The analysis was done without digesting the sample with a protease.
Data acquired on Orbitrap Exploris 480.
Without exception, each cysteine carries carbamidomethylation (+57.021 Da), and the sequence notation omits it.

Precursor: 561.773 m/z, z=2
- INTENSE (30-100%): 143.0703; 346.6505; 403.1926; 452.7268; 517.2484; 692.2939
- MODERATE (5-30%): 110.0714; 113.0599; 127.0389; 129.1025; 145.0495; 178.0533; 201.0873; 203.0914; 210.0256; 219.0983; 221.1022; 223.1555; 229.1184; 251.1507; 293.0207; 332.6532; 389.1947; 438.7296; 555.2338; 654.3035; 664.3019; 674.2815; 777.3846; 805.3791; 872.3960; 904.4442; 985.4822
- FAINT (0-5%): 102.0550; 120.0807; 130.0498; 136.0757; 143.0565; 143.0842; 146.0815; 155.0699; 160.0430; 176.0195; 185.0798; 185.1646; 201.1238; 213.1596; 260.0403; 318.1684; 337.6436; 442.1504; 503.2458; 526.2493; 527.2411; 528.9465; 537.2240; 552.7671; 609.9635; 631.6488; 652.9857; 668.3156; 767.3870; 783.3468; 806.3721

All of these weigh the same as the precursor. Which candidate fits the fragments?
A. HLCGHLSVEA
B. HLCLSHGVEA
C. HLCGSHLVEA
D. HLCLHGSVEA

Answer: C

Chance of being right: 0.99
Annotation: 219.0983 y2; 318.1684 y3; 872.3960 y8; 985.4822 y9; 251.1507 b2; 555.2338 b5; 692.2939 b6; 346.6505 b6(2+); 805.3791 b7; 403.1926 b7(2+); 904.4442 b8; 452.7268 b8(2+); 517.2484 b9(2+); 201.0873 y2-H2O; 537.2240 b5-H2O; 674.2815 b6-H2O; 337.6436 b6-H2O(2+); 223.1555 a2; 527.2411 a5; 664.3019 a6; 777.3846 a7; 552.7671 prec-H2O(2+); 185.1646 internal-LV-CO; 201.1238 internal-VE-CO; 213.1596 internal-LV; 229.1184 internal-VE; 442.1504 internal-CGSH; 102.0550 immonium E; 110.0714 immonium H